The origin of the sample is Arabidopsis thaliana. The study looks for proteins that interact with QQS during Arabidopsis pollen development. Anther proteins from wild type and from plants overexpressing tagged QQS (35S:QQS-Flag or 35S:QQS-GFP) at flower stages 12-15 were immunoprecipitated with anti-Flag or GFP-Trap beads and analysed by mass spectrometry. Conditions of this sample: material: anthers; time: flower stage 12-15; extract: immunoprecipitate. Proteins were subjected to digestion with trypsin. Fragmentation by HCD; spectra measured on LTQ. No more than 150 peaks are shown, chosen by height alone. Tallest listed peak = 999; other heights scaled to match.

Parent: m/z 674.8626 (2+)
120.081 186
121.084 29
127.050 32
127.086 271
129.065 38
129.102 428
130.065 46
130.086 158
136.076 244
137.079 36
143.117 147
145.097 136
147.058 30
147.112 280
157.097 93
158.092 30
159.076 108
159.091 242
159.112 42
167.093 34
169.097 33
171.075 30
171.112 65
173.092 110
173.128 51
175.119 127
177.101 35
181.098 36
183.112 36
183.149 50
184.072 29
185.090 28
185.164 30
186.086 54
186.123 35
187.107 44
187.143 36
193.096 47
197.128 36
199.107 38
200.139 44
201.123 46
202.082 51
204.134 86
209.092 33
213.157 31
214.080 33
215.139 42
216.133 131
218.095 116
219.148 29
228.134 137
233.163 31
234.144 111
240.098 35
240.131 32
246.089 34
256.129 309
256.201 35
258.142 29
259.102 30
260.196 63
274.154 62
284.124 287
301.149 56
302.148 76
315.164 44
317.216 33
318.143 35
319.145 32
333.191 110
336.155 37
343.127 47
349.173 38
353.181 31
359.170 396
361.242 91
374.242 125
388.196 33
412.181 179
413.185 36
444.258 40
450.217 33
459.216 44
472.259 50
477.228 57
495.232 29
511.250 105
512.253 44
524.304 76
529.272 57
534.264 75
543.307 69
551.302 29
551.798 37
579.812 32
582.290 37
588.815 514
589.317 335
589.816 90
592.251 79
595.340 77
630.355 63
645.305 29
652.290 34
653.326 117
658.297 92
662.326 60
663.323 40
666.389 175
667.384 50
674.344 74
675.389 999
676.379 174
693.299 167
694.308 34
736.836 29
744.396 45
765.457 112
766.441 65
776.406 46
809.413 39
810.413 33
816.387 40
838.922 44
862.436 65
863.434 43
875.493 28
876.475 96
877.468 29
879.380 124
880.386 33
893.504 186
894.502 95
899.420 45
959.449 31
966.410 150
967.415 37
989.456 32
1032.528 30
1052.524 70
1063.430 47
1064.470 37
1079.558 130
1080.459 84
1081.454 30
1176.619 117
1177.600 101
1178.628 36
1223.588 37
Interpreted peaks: y1-H2O = 129.10, y1-NH3 = 130.09, Y immonium = 136.08, Y immonium 13C = 137.08, a2 = 145.10, y1 = 147.11, b2 = 173.09, y2 = 260.20, internal AYT-H2O = 318.14, internal AYT = 336.16, y3 = 361.24, internal PE[Carbamidomethyl]Q = 412.18, internal PE[Carbamidomethyl]Q 13C = 413.19, internal PE[Carbamidomethyl]QV = 511.25, internal PE[Carbamidomethyl]QV 13C = 512.25, y4 = 524.30, y10-H2O++ = 579.81, internal PE[Carbamidomethyl]QVA = 582.29, y10++ = 588.82, y10++ 13C = 589.32, y10++ 13C2 = 589.82, y5 = 595.34, internal PE[Carbamidomethyl]QVAA = 653.33, y6 = 666.39, y7 = 765.46, y8-H2O = 875.49, y8-NH3 = 876.48, y8 = 893.50, y8 13C = 894.50, y9 = 1079.56, y10 = 1176.62
Peptide: ATPE[Carbamidomethyl]QVAAYTLK, probability 90%
PTMs: carbamidomethylation on E4; Error: +5.3 ppm; Explained intensity: 32%; Bonds covered: 10 of 11; Precursor neutral mass: 1347.711 Da; Order not shown by the fragments: A1-T2